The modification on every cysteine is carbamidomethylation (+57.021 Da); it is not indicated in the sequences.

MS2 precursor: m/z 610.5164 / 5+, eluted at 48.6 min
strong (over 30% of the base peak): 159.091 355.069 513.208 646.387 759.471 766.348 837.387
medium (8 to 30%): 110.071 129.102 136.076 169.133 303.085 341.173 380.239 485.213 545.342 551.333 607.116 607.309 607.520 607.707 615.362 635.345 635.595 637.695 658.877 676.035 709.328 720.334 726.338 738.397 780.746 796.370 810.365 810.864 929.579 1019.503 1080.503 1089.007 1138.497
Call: [Gln->pyro-Glu]-QTYHPVGAWDSKEHLSQATGILTERIK (confidence 99%)
Molecular formula: C136H210N38O42 | Monoisotopic mass: 3047.5465 Da | Explained intensity: 79% | Organism: Homo sapiens | Measured neutral mass: 3047.546 Da
Peak annotations:
| m/z | ion |
|---|---|
| 110.071 | immonium H |
| 129.102 | y1-H2O |
| 136.076 | immonium Y |
| 159.091 | immonium W |
| 380.239 | y6++ |
| 485.213 | a4 |
| 513.208 | b4 |
| 545.342 | y4 |
| 551.333 | y10++ |
| 607.116 | p-NH3^5 |
| 615.362 | y11++ |
| 637.695 | y17+++ |
| 646.387 | y5 |
| 658.877 | y12++ |
| 676.035 | y18+++ |
| 709.328 | b6 |
| 726.338 | b20+++ |
| 759.471 | y6 |
| 766.348 | b7 |
| 780.746 | y21+++ |
| 810.365 | b14++ |
| 810.864 | b14++ isotope |
| 837.387 | b8 |
| 929.579 | y8 |
| 1089.007 | b20++ |
| 1138.497 | b10 |

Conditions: Species: Homo sapiens. Digestion of the proteins employed trypsin. The fragments were produced by HCD.